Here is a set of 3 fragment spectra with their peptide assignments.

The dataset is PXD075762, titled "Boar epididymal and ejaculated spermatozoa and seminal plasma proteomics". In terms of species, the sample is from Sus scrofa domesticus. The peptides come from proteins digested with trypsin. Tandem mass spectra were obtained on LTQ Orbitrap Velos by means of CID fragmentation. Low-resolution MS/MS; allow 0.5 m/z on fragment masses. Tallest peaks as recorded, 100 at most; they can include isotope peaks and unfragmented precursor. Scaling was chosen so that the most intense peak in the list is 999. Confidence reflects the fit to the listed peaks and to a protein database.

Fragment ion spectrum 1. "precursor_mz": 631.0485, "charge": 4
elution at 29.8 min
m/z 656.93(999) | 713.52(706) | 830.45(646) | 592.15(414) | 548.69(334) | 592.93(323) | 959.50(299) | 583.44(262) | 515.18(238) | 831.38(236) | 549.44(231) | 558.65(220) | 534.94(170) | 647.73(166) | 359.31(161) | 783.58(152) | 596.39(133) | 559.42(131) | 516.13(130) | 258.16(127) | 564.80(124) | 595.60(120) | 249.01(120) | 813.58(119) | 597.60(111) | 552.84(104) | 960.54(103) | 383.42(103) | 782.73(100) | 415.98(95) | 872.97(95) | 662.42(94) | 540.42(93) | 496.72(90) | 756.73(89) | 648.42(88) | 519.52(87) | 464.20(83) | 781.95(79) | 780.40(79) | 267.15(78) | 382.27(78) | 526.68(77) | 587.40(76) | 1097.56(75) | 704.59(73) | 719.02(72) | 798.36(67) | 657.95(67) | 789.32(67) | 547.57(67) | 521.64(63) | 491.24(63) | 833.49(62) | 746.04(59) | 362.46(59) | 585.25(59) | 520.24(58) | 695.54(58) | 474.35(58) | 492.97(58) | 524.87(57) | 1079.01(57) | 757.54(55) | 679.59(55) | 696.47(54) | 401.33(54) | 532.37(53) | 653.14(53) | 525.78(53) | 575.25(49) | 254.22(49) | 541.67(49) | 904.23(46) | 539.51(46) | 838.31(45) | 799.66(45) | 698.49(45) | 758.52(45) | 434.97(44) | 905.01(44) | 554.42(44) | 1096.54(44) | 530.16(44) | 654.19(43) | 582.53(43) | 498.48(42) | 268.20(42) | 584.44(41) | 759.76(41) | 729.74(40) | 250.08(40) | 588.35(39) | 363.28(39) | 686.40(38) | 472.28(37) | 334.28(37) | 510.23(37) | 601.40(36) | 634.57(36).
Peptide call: RPFWQDEHIEGGHSNTDRPSR (confident, 99%)
PTMs: none
Formula: C107H157N37O35
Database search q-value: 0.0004
Organism: Sus scrofa
Annotation:
- 656.93: y12++
- 713.52: y13++
- 830.45: b6
- 592.15: y11++
- 548.69: b8++
- 959.50: b7
- 583.44: y11-H2O++
- 515.18: y4
- 831.38: b6 isotope
- 359.31: y3
- 258.16: y4++
- 564.80: y15+++
- 960.54: b7 isotope
- 415.98: b6++
- 781.95: y14++
- 587.40: b4
- 401.33: b3
- 254.22: b2
- 1096.54: b8
- 588.35: b4 isotope

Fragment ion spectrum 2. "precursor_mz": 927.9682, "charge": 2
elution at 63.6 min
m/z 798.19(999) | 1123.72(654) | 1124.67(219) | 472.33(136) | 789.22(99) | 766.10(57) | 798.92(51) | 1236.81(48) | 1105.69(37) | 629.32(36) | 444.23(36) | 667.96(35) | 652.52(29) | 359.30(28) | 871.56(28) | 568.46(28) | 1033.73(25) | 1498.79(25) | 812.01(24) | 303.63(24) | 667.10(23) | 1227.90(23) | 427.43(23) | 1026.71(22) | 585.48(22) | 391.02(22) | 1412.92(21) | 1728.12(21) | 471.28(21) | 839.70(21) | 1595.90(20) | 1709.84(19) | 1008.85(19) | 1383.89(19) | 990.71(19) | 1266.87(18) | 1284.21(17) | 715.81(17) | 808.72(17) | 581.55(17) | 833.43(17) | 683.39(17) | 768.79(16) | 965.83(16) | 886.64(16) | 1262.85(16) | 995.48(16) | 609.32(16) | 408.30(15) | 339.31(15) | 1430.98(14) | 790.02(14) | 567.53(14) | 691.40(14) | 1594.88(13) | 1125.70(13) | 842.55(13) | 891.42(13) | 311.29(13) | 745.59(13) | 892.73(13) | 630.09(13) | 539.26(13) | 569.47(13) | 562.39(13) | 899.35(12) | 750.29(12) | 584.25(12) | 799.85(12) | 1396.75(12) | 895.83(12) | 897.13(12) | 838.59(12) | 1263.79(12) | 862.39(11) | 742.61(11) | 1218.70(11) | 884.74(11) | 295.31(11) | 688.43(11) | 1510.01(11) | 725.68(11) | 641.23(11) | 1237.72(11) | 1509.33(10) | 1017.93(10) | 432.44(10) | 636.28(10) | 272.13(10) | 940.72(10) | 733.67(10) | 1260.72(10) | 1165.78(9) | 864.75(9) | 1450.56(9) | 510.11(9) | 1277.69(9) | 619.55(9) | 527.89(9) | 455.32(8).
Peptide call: LFPNM(ox)LPSTFETQSVK (confident, 99%)
PTMs: oxidation on M5
Formula: C84H131N19O26S
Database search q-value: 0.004
Annotation:
- 798.19: y14++
- 1123.72: y10
- 1124.67: y10 isotope
- 472.33: b4
- 789.22: y14-H2O++
- 1236.81: y11
- 1105.69: y10-H2O
- 871.56: y15++
- 1026.71: y9
- 1237.72: y11 isotope

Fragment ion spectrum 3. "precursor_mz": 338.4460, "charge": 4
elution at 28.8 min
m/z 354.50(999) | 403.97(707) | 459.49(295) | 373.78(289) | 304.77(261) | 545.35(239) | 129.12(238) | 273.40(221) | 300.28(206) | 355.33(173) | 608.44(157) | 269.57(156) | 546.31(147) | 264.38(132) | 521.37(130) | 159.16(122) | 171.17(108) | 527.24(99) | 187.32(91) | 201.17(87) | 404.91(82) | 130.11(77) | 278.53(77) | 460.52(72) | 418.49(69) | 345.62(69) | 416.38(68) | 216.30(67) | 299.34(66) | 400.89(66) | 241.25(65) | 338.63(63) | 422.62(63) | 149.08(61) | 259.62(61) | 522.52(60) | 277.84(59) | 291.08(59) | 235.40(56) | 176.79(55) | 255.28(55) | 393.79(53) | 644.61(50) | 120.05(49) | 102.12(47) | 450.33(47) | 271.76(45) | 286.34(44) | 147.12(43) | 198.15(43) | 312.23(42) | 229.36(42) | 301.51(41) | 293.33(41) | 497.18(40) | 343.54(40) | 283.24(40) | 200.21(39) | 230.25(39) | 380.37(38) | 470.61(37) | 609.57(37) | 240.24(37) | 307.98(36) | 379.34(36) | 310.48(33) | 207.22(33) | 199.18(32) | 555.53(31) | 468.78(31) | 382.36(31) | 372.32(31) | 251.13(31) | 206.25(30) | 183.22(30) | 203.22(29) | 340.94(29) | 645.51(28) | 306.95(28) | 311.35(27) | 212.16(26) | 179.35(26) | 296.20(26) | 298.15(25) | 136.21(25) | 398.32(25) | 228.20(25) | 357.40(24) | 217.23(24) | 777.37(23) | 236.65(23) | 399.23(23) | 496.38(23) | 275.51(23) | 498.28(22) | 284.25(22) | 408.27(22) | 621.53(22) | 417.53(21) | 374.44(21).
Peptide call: SKAEEVVSFVKK (confident, 99%)
PTMs: none
Formula: C61H103N15O19
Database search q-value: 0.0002
Organism: Sus scrofa
Annotation:
- 354.50: y6++
- 403.97: y7++
- 459.49: y8-H2O++
- 304.77: y5++
- 545.35: b5
- 129.12: y1-H2O
- 273.40: b5++
- 608.44: y5
- 269.57: y7+++
- 521.37: y4
- 527.24: b5-H2O
- 522.52: y4 isotope
- 120.05: imm. F
- 147.12: y1
- 609.57: y5 isotope